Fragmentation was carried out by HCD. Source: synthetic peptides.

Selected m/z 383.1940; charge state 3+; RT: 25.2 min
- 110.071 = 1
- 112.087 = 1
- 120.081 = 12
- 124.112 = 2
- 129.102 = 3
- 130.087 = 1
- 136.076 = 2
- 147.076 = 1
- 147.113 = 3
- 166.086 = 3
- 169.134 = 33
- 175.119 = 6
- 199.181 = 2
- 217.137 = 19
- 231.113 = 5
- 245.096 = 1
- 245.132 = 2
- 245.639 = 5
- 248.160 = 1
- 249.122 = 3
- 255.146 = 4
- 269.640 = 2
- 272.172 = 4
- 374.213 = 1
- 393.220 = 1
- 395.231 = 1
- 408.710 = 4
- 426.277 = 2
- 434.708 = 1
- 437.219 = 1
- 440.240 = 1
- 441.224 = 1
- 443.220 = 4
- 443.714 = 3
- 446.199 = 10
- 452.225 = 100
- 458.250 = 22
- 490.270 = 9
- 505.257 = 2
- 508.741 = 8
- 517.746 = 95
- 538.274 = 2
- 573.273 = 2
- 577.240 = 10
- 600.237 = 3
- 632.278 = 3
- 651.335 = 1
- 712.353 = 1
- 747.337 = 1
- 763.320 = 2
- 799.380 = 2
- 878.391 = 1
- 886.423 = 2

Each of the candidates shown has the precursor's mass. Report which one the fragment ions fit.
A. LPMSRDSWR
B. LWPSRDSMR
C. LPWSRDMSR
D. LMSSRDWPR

Selected: D, LMSSRDWPR.

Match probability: 0.99
Peak labels: 112.087 is imm(R-NH3), 175.119 is y1+, 217.137 is a2+, 245.132 is b2+, 255.146 is y2-NH3+, 272.172 is y2+, 408.710 is y6++, 440.240 is y3-H2O+, 441.224 is y3-NH3+, 443.220 is y7-H2O++, 443.714 is y7-NH3++, 446.199 is int(SSRD), 452.225 is y7++, 458.250 is y3+, 508.741 is y8-H2O++, 517.746 is y8++, 573.273 is y4+, 712.353 is y5-NH3+, 799.380 is y6-NH3+, 886.423 is y7-NH3+